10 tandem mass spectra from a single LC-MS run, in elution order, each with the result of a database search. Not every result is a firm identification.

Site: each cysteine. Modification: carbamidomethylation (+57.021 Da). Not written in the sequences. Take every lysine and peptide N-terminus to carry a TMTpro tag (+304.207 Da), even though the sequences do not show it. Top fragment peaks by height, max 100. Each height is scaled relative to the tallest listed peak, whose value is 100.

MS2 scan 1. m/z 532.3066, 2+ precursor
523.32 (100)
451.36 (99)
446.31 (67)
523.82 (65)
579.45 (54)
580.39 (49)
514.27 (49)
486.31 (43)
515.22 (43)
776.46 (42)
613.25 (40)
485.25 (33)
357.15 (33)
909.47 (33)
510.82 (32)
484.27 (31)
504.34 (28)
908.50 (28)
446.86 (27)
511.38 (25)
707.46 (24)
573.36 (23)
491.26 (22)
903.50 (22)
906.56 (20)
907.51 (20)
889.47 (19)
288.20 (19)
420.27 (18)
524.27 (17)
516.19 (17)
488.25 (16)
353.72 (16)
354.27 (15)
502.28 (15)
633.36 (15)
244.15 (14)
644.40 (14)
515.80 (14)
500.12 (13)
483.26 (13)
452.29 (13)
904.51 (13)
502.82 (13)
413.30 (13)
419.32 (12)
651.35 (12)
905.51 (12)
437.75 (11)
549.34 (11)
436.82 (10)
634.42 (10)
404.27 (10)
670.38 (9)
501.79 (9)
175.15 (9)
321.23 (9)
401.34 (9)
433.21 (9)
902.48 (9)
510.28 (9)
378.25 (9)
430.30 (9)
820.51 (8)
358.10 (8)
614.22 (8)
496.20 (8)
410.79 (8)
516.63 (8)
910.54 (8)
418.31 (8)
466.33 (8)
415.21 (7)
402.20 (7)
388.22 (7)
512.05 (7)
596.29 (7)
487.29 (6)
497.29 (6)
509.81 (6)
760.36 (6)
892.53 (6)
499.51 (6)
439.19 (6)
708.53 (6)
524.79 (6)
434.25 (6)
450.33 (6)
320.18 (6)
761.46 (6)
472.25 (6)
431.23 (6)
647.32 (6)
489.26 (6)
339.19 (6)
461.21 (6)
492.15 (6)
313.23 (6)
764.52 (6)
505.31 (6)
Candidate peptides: no confident match

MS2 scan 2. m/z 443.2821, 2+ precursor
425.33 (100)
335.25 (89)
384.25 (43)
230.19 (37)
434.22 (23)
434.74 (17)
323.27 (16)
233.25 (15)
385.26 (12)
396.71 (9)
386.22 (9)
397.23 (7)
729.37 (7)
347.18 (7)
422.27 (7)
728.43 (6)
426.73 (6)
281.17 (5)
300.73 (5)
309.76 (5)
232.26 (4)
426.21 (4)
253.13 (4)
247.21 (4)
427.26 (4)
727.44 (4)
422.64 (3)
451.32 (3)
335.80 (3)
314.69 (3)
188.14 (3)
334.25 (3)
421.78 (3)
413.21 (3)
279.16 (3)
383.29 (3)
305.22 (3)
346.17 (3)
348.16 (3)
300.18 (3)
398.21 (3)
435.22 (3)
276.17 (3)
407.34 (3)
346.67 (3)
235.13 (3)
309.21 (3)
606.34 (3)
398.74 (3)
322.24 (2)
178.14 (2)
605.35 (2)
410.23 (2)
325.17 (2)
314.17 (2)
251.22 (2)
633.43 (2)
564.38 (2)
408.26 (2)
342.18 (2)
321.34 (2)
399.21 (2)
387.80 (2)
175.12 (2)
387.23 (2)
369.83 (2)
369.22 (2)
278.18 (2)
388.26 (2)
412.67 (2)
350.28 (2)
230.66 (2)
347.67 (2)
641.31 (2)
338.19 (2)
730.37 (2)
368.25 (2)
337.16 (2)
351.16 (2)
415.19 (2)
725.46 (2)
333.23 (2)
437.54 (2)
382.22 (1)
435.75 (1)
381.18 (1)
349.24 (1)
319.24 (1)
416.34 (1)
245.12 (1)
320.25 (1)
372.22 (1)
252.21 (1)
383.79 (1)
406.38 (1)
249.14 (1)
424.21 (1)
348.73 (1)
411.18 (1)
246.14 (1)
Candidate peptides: unassigned

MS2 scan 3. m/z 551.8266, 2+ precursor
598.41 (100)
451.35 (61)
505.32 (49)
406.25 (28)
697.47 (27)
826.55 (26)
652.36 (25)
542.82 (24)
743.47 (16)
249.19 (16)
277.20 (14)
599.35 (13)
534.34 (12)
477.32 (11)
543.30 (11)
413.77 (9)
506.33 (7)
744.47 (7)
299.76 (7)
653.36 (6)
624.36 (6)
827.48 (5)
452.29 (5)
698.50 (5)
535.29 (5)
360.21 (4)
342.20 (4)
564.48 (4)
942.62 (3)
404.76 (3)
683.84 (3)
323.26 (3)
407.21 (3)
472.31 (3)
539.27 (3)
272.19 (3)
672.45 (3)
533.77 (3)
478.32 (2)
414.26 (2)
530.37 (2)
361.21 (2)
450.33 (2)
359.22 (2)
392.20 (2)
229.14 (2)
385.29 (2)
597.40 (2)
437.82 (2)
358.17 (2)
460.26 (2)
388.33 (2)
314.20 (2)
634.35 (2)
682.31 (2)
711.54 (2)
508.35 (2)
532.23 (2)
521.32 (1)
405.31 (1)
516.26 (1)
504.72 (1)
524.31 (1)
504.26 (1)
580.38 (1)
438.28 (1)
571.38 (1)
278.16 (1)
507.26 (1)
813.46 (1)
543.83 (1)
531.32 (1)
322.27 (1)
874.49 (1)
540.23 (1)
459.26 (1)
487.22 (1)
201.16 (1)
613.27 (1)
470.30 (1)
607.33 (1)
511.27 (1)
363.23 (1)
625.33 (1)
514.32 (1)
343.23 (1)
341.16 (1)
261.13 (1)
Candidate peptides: unidentified

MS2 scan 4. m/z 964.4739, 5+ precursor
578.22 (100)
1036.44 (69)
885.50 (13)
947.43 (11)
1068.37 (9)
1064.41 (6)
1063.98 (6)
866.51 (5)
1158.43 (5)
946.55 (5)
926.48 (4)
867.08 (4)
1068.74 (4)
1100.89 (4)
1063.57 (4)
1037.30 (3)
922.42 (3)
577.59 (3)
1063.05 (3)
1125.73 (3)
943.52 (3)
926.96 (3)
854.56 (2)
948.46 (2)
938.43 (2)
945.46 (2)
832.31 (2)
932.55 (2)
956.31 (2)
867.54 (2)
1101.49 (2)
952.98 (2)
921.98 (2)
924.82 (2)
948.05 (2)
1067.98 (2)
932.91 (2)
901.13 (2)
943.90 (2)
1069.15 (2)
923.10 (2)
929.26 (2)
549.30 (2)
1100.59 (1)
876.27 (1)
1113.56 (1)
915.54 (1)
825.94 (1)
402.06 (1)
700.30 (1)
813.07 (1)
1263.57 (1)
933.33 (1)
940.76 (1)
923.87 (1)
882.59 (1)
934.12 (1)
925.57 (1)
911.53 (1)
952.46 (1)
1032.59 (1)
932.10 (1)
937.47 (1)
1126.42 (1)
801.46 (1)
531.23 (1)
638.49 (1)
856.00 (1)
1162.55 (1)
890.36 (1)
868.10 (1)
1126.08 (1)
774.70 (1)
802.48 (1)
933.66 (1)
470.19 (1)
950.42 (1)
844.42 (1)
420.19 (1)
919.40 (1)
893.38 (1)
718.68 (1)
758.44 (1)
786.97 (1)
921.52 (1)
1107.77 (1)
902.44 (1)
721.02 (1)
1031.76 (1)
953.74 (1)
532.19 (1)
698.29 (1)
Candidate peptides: unidentified

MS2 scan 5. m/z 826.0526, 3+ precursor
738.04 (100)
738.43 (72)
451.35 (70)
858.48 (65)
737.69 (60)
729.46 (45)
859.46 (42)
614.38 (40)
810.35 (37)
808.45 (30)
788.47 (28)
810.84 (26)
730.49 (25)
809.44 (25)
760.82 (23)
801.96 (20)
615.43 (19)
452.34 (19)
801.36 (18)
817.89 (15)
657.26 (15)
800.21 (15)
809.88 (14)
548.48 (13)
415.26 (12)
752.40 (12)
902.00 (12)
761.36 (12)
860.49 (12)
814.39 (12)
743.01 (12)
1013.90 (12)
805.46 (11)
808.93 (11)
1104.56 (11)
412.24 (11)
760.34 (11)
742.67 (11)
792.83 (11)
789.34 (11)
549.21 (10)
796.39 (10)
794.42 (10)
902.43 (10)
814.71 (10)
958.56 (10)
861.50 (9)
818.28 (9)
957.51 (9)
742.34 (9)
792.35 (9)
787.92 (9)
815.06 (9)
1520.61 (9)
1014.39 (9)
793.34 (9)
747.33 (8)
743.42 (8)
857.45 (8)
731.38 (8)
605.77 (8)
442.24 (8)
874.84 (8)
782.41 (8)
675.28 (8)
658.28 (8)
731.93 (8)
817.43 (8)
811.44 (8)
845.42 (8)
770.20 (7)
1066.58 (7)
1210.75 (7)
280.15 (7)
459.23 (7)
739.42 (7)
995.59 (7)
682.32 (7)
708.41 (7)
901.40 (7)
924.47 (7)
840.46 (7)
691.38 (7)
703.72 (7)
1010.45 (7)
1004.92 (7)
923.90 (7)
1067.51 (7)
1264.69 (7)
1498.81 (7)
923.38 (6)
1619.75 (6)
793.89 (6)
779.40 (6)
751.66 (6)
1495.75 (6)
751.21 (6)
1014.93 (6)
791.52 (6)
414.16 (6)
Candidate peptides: no reliable match

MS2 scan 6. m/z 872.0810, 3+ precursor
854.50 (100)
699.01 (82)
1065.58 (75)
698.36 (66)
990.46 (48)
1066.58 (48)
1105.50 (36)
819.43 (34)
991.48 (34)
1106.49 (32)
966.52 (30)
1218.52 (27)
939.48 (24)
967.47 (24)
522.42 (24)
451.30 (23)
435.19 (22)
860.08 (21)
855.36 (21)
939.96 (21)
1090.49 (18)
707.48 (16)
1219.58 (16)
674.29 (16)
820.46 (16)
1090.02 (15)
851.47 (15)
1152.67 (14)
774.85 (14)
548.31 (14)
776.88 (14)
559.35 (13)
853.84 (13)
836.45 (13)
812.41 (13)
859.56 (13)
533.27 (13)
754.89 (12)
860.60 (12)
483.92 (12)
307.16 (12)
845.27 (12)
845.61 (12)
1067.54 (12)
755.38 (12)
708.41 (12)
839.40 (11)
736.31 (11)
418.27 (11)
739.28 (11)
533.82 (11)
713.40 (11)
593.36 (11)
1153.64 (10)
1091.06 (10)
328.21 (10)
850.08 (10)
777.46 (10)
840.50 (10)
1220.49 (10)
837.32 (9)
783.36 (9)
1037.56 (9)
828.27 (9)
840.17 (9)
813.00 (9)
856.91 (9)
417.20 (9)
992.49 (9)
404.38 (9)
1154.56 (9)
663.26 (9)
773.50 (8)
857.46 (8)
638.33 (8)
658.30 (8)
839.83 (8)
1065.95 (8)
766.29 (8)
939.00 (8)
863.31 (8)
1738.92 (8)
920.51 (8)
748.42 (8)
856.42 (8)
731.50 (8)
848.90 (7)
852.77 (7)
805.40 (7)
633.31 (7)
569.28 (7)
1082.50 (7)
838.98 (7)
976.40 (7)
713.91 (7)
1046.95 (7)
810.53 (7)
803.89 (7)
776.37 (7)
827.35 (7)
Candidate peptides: unknown

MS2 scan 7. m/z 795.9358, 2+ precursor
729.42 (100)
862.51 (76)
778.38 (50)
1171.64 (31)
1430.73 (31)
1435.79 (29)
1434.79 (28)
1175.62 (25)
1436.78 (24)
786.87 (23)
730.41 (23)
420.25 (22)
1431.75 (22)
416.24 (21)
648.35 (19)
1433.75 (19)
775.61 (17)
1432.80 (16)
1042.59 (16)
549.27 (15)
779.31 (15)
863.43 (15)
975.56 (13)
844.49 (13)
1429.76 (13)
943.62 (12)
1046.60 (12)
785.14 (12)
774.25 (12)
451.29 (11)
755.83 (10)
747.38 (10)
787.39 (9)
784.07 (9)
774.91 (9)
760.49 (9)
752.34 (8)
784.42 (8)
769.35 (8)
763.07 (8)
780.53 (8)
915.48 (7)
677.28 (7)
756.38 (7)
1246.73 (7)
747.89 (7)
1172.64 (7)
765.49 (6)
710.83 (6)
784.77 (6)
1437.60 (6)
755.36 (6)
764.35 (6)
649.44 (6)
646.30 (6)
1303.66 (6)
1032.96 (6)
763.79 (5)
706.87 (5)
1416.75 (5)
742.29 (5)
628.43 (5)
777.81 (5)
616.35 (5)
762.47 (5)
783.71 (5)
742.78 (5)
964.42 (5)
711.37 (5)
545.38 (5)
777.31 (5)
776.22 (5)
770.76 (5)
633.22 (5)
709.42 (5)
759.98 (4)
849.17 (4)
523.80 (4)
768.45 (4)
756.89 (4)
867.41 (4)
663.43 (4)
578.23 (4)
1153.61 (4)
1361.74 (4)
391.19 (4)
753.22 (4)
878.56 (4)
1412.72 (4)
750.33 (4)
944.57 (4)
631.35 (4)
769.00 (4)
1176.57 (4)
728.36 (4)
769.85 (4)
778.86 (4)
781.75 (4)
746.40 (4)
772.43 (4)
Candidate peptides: unidentified

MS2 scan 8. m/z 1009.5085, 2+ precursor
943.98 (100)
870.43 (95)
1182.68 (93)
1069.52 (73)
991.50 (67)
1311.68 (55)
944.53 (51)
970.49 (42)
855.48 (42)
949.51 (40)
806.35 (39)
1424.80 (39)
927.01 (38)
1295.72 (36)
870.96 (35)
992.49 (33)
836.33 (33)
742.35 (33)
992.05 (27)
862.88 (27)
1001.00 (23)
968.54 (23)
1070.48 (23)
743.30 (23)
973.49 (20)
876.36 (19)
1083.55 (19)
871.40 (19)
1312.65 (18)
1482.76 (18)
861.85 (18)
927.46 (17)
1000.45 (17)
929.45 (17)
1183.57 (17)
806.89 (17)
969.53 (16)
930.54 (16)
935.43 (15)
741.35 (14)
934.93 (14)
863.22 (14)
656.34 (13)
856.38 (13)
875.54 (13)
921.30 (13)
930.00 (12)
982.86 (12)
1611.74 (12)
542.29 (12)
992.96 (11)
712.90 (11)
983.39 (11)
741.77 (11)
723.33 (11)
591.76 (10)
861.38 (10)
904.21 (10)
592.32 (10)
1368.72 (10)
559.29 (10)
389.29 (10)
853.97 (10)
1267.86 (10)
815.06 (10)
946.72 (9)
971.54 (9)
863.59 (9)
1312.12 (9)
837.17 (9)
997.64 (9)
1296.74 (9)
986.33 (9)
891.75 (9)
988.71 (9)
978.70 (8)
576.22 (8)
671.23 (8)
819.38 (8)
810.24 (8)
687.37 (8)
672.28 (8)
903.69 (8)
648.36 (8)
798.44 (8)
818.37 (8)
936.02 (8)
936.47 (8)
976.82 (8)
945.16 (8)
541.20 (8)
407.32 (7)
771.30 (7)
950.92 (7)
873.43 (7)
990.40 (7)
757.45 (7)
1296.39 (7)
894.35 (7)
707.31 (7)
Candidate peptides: no reliable match

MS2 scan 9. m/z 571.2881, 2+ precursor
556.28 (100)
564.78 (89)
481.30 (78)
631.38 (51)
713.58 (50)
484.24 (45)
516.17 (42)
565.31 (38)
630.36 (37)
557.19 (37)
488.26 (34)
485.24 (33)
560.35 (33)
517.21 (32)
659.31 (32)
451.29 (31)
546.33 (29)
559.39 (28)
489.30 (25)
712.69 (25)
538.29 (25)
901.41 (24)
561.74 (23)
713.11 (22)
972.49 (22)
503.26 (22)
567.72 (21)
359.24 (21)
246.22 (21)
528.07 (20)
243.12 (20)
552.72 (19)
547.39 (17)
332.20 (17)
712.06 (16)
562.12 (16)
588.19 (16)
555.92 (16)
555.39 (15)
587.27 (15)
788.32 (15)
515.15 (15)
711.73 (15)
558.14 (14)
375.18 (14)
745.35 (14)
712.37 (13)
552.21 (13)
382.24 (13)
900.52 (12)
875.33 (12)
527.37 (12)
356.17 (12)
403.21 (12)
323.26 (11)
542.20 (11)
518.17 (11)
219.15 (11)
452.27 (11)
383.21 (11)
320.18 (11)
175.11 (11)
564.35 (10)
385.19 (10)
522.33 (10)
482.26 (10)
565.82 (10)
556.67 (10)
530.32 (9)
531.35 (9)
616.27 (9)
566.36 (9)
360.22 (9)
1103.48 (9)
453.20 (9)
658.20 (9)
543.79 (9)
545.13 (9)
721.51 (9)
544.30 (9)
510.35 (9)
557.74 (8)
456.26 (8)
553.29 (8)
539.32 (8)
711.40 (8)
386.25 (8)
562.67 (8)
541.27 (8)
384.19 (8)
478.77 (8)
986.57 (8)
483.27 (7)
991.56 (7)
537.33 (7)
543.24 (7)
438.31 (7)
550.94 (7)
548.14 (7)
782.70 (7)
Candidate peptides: unknown

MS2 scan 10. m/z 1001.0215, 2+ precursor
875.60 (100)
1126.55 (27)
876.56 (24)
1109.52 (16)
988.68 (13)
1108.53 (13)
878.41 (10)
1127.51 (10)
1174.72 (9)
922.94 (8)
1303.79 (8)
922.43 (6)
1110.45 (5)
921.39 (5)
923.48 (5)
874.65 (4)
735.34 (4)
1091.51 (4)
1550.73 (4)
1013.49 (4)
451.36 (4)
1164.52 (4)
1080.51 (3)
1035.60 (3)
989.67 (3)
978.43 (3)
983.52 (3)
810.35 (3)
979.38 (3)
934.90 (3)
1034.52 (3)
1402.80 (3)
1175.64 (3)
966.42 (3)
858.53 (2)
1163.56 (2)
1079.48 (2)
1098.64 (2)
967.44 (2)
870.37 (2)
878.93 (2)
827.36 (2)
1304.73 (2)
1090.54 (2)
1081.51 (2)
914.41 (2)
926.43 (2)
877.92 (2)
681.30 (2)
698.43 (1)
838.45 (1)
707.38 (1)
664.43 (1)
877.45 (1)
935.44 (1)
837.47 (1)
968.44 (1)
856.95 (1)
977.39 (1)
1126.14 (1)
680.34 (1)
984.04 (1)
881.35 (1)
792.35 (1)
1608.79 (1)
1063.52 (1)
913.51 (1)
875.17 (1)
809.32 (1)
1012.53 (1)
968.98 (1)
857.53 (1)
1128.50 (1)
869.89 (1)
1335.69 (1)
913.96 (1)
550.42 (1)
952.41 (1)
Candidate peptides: unknown

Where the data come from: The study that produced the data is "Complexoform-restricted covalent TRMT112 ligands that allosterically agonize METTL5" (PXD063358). The specimen is from Homo sapiens. Chemical proteomic (activity-based protein profiling) study of bicyclopyrrolidine acrylamide stereoprobes to find proteins they engage stereoselectively in human cancer cells, leading to a TRMT112 ligand that acts only in the METTL5 complex. These runs are fractions of one TMT multiplex from protein-directed ABPP in Ramos cells pretreated with non-alkyne competitors or DMSO and then with stereomatched alkyne probes. Conditions of this sample: strain: Ramos; material: cells; extract: streptavidin enrichment of probe-labelled proteins (protein-directed ABPP); method: TMT multiplex, MS3, Orbitrap; multiplexed conditions: DMSO or competitors FWG-1A, FWG-1B, FWG-2A, FWG-2B (50 µM, 3 h) followed by alkyne probes FWG-3A, FWG-3B, FWG-4A, FWG-4B (10 µM, 1 h); fraction: 03. The digesting enzyme was trypsin. The peptide ions were fragmented by CID. Fragment masses are of low resolution, good to about 0.5 m/z.